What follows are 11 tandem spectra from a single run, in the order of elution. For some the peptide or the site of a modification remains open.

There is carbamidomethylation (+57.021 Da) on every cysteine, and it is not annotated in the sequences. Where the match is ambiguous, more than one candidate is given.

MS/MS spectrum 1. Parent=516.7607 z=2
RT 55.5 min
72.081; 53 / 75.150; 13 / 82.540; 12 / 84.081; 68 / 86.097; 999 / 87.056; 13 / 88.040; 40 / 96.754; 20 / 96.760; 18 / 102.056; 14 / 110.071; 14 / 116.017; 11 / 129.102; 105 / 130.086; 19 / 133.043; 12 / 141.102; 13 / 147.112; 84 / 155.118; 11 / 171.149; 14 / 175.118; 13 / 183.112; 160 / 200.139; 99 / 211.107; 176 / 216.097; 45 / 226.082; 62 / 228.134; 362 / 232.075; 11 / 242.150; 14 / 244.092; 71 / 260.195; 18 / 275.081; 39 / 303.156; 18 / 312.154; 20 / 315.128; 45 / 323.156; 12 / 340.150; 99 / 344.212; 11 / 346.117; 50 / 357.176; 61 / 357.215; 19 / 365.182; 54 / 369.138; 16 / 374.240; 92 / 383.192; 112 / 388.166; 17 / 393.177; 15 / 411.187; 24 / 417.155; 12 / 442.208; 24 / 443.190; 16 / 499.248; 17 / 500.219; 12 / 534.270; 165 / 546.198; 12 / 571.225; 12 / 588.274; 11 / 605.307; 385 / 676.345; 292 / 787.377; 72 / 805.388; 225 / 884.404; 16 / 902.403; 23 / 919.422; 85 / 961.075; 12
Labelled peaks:
* 86.097 = immonium L/I
* 605.307 = y5
* 228.134 = b2
* 676.345 = y6
* 805.388 = y7
* 211.107 = b2-17
* 534.270 = y4
* 129.102 = y1-18
* 200.139 = a2
* 340.150 = b3-17
* 374.240 = y3
* 919.422 = y8
* 147.112 = y1
* 787.377 = y7-18
* 244.092 = int. NE
* 84.081 = immonium K-17
* 226.082 = int. NE-18
* 357.176 = b3
* 346.117 = int. ACN
* 315.128 = int. NEA
* 216.097 = int. NE-28
* 275.081 = int. CN
* 411.187 = b4-17
* 902.403 = y8-17
* 130.086 = y1-17
* 357.215 = y3-17
* 260.195 = y2
* 303.156 = y5^2
* 388.166 = int. CNL
* 499.248 = b5
* 102.056 = immonium E
* 87.056 = immonium N
* 417.155 = int. AACN
* 133.043 = immonium C(cam)
* 232.075 = int. AC
* 588.274 = y5-17
First choice: LNEAACNLK (99%)
Intensity explained: 84%
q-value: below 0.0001
From protein: peptidylprolyl isomerase (TRIADDRAFT_51478, B3RJB5)

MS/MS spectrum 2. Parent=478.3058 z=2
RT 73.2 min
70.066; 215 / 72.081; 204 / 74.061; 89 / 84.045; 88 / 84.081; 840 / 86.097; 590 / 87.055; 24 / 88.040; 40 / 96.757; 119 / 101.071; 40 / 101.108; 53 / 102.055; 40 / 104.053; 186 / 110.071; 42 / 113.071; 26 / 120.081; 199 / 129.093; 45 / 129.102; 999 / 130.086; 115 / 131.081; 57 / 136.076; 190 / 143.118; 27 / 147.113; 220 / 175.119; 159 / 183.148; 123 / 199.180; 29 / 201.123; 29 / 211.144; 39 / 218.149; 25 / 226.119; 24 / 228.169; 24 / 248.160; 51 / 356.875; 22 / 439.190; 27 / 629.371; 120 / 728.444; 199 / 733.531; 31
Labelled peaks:
* 84.081 = immonium K-17
* 86.097 = immonium L/I
* 72.081 = immonium V
* 728.444 = y7
* 175.119 = y1
* 629.371 = y6
* 101.108 = a1
* 211.144 = b2-17
* 228.169 = b2
* 87.055 = immonium N
First choice: KVVGGNLLR (90%)
Intensity explained: 42%
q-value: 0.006
From protein: Dipeptidase (TRIADDRAFT_37552, B3RVF5)

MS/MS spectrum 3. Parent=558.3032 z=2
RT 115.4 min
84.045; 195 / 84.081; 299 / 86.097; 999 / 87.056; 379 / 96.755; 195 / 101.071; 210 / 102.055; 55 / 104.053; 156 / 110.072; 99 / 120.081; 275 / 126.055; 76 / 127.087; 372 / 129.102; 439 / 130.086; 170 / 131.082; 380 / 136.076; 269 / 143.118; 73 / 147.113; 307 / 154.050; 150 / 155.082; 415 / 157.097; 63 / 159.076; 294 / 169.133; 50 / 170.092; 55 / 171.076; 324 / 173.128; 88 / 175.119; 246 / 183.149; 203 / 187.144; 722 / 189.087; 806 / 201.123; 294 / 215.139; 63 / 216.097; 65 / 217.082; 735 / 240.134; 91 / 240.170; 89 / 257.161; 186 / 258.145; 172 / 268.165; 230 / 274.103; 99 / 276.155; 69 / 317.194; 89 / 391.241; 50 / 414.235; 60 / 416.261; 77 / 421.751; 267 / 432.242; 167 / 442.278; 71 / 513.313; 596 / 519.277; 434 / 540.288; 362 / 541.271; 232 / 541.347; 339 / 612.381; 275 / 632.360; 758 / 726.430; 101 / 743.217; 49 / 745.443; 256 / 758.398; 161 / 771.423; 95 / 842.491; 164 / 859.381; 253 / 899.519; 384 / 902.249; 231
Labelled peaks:
* 86.097 = immonium L/I
* 189.087 = a2
* 632.360 = y6
* 217.082 = b2
* 129.102 = y1-18
* 519.277 = y5
* 899.519 = y9
* 147.113 = y1
* 84.081 = immonium K-17
* 421.751 = y8^2
* 745.443 = y7
* 268.165 = int. GPI
* 84.045 = immonium E-18
* 258.145 = y2-18
* 130.086 = y1-17
* 432.242 = y4
* 842.491 = y8
* 274.103 = b3
* 276.155 = y2
* 414.235 = y4-18
* 102.055 = immonium E
First choice: SEGPILSGVEK (99%)
Intensity explained: 44%
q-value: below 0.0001
From protein: SH3 domain-containing protein (TRIADDRAFT_56499, B3RYB4)

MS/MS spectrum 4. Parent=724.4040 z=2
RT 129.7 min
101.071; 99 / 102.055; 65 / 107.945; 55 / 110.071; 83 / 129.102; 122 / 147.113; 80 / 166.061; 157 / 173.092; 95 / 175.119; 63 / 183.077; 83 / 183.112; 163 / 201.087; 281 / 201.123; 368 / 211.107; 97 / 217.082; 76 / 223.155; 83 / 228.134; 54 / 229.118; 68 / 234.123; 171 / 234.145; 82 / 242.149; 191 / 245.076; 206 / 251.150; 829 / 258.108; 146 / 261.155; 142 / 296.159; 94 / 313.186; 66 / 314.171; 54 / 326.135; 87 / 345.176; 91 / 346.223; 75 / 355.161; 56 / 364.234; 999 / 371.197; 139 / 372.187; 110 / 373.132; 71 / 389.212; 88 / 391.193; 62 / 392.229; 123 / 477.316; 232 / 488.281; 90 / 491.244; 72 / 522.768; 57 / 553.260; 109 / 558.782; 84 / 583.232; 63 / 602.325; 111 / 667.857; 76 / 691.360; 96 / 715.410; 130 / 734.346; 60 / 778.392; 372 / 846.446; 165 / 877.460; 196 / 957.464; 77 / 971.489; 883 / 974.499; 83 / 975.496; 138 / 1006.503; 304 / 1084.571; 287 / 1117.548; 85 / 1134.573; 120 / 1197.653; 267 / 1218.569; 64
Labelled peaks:
* 364.234 = b3
* 971.489 = y10
* 251.150 = b2
* 1084.571 = y11
* 201.087 = int. EA
* 1197.653 = y12
* 477.316 = b4
* 258.108 = int. GEA
* 602.325 = y5
* 101.071 = immonium Q
* 173.092 = int. EA-28
* 110.071 = immonium H
* 183.077 = int. EA-18
* 223.155 = a2
* 667.857 = y13^2
* 346.223 = b3-18
* 102.055 = immonium E
* 175.119 = y1
* 228.134 = int. QV
First choice: IHILPGTGGEAQVR (90%)
Intensity explained: 47%
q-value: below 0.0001
From protein: Metallo-beta-lactamase domain-containing protein (TRIADDRAFT_37642, B3RTI2)
Probably co-isolated: EVDEQMLNVQNK/2 at m/z 723.85, with y1 147.113, b2 229.118, y2 261.155, y3 389.212, y4 488.281, y6 715.410, y7 846.446, y8 974.499, y10 1218.569

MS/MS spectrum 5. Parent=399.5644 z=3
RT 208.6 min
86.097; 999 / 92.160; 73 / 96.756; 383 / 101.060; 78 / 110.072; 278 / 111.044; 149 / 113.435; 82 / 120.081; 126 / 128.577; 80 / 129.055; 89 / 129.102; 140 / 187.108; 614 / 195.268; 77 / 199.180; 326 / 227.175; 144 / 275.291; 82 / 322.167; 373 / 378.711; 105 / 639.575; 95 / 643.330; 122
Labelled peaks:
* 86.097 = immonium L/I
* 187.108 = a2
* 322.167 = y5^2
* 199.180 = int. IL-28
* 110.072 = immonium H
* 227.175 = int. IL
* 120.081 = immonium F
* 643.330 = y5
* 378.711 = y6^2
First choice: DVILLHSFPR (60%)

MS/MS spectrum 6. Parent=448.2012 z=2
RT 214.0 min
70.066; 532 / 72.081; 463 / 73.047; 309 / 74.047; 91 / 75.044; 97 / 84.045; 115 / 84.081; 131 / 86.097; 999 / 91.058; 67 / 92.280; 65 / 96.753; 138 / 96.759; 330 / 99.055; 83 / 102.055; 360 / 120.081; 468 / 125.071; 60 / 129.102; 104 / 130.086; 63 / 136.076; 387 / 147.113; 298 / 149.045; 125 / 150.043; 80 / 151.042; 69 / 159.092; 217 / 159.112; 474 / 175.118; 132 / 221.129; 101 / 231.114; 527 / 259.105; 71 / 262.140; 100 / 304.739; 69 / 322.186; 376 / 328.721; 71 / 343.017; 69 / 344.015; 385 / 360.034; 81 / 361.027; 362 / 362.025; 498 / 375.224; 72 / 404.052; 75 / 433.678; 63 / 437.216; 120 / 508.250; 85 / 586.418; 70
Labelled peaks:
* 231.114 = a2
* 120.081 = immonium F
* 322.186 = y2
* 102.055 = immonium E
* 175.118 = y1
* 437.216 = y3
* 84.045 = a1
* 508.250 = y4
* 259.105 = b2
First choice: [Gln->pyro-Glu]-QFEADFR (98%)
Intensity explained: 24%
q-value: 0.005
From protein: Uncharacterized protein (TRIADDRAFT_60231, B3S7N2)

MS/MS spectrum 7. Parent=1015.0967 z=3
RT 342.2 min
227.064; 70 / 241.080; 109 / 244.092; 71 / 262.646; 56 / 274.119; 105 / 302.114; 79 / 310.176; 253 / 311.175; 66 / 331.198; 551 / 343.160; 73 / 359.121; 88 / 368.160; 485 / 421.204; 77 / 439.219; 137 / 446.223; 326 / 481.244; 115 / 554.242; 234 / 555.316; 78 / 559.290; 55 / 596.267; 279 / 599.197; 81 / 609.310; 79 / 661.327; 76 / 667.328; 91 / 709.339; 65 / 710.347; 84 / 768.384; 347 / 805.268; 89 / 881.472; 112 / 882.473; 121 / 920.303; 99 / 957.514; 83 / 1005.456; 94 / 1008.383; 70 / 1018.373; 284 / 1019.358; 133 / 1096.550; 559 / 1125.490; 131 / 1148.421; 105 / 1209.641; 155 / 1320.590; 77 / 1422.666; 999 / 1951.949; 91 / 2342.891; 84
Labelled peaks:
* 1096.550 = y9
* 768.384 = y6
* 1018.373 = b9
* 310.176 = y2
* 554.242 = y4
* 1209.641 = y10
* 439.219 = y3
* 882.473 = y7 isotope
* 881.472 = y7
* 274.119 = a2
* 667.328 = y5
* 805.268 = b7
* 359.121 = int. DDQ
* 302.114 = b2
* 421.204 = y3-18
* 343.160 = int. ENV
First choice: DWGDDSENVEDDQEEAISQLTLDEYK (90%)
Intensity explained: 38%
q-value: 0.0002
From protein: Hyaluronan/mRNA-binding protein domain-containing protein (TRIADDRAFT_59408, B3S4Z8)

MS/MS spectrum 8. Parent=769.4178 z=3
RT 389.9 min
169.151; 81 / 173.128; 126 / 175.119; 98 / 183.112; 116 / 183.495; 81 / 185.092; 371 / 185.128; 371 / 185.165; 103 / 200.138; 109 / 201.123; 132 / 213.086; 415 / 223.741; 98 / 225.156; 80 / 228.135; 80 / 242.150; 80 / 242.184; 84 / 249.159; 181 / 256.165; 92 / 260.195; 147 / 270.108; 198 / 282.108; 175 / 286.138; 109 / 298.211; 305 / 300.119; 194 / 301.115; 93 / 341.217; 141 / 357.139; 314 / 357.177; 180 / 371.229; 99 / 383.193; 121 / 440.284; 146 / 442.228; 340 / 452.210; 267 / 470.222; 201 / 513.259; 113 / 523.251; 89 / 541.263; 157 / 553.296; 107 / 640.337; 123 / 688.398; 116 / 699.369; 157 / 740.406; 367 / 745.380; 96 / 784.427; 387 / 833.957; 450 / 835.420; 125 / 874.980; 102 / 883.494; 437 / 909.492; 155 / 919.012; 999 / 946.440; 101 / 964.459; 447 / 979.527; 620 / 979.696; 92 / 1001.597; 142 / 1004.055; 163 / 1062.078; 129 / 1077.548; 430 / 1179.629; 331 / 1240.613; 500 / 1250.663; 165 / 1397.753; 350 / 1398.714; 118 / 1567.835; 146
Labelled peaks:
* 919.012 = y17^2
* 979.527 = y8
* 833.957 = y15^2
* 883.494 = y16^2
* 213.086 = int. PD
* 784.427 = y14^2
* 185.128 = int. LA
* 185.092 = b2
* 740.406 = y21^3
* 1397.753 = y12
* 442.228 = a5
* 1179.629 = y10
* 357.139 = b4
* 452.210 = b5-18
* 470.222 = b5
* 270.108 = int. PDG
* 300.119 = b3
* 357.177 = int. DGLA
* 282.108 = b3-18
* 1250.663 = y11
* 1004.055 = y19^2
* 699.369 = y12^2
* 541.263 = b6
* 909.492 = b10
* 260.195 = y2
* 1567.835 = y14
* 341.217 = int. GLAV
* 201.123 = int. TV
* 173.128 = int. TV-28
* 640.337 = b7
* 383.193 = int. PDGL
* 183.112 = int. TV-18
* 286.138 = int. DGL
* 553.296 = int. PDGLAV
* 874.980 = y16-17^2
* 371.229 = y3-17
* 256.165 = int. VVG
* 523.251 = b6-18
* 242.184 = y2-18
* 242.150 = int. QL
First choice: SPDGLAVVGIFATVGKENYQLK (99%)
Intensity explained: 71%
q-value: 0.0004
From protein: Carbonic anhydrase (TRIADDRAFT_63940, B3RXW0)

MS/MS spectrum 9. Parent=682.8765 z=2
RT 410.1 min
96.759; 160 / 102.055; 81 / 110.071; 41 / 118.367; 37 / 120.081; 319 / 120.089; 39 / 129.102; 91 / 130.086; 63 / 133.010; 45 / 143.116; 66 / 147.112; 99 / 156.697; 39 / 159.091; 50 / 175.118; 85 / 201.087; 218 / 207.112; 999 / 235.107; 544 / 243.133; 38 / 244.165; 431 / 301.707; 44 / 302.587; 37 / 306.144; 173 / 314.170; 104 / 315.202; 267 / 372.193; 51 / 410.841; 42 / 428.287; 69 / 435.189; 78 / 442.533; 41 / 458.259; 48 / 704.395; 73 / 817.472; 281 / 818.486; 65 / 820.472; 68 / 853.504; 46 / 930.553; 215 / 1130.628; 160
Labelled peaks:
* 207.112 = a2
* 235.107 = b2
* 244.165 = y2
* 120.081 = immonium F
* 817.472 = y7
* 315.202 = y3
* 201.087 = int. AE
* 930.553 = y8
* 306.144 = b3
* 314.170 = int. AEI
* 147.112 = y1
* 129.102 = y1-18
* 102.055 = immonium E
* 435.189 = b4
* 704.395 = y6
* 428.287 = y4
* 130.086 = y1-17
* 243.133 = int. EI
First choice: SFAEILEFLAPK (99%)
Intensity explained: 78%
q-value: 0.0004
From protein: Peptide-N(4)-(N-acetyl-beta-glucosaminyl)asparagine amidase (TRIADDRAFT_22754, B3RRV6)

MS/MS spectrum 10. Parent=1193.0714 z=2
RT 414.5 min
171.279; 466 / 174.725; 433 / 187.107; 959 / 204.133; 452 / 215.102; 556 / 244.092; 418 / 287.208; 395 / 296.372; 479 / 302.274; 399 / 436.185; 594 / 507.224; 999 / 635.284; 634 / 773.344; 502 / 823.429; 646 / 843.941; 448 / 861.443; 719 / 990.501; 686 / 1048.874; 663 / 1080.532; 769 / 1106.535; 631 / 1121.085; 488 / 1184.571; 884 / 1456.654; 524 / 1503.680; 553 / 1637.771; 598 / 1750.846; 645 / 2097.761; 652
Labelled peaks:
* 507.224 = y4
* 187.107 = int. VD-28
* 1184.571 = prec-17^2
* 1080.532 = b9
* 861.443 = y7
* 990.501 = y8
* 823.429 = b7
* 1750.846 = b14
* 635.284 = y5
* 1637.771 = b13
* 436.185 = y3
* 215.102 = int. VD
* 773.344 = y12-17^2
First choice: [Gln->pyro-Glu]-QRVDEIVQEWEELLQACEK (90%)
Intensity explained: 57%
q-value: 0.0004
From protein: Spectrin beta chain (TRIADDRAFT_32414, B3SAT8)

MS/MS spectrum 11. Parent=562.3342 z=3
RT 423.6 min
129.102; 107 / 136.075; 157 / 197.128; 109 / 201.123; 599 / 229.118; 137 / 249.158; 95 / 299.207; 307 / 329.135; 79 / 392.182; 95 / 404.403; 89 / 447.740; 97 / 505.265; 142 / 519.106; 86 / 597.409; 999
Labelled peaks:
* 597.409 = y5
* 201.123 = a2
* 299.207 = y5^2
* 136.075 = immonium Y
* 505.265 = b4
* 229.118 = b2
* 197.128 = int. PV
* 392.182 = b3
First choice: DIYIIDEILPVIIR (90%)
Intensity explained: 82%
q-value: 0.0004
From protein: Multidrug resistance-associated protein 1 (TRIADDRAFT_51152, B3SCI9)

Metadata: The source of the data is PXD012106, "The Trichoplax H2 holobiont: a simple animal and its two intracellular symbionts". Organism: Trichoplax sp. H2. Conditions of this sample: material: whole animals. The enzyme used for digestion was trypsin. Measured on Q Exactive (HCD).